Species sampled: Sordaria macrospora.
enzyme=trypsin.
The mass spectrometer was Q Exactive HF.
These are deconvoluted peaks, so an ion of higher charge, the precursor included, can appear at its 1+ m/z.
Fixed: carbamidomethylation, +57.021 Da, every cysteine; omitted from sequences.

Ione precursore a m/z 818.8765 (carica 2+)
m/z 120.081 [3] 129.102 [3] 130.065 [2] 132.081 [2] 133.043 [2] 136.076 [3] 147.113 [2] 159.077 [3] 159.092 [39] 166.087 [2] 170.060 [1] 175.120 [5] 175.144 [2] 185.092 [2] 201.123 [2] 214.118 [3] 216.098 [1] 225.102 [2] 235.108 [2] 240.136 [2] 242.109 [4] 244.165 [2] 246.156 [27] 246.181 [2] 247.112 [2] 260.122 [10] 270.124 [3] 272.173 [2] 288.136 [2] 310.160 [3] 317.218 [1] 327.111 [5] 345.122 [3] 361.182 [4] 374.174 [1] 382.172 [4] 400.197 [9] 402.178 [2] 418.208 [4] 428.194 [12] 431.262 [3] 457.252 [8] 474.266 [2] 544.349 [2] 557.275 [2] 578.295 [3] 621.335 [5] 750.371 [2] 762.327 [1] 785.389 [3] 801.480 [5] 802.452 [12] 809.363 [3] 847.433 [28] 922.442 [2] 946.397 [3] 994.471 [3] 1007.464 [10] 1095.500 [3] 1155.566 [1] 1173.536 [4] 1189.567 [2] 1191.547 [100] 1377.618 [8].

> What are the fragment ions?
175.12: y1 | 246.16: y2 | 361.18: y3 | 474.27: y4 | 621.34: y5 | 750.37: y6 | 847.43: y7 | 1007.46: y8 | 1191.55: y10 | 1377.62: y11 | 159.08: b2 | 260.12: b3 | 1173.54: y10-H2O | 242.11: b3-H2O | 428.19: b4-H2O | 185.09: PS internal | 270.12: TW-H2O internal | 288.14: TW internal | 327.11: PSC-H2O internal | 345.12: PSC internal | 120.08: F immonium | 133.04: C(cam) immonium | 159.09: W immonium

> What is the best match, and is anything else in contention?
TGTWPSCPEFIDAR
Conf.: very high, 99%

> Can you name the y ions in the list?
y1, y2, y3, y4, y5, y6, y7, y8, y10 and y11.

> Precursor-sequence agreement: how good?
Theoretical m/z = 818.8748, thus error = +2.0 ppm.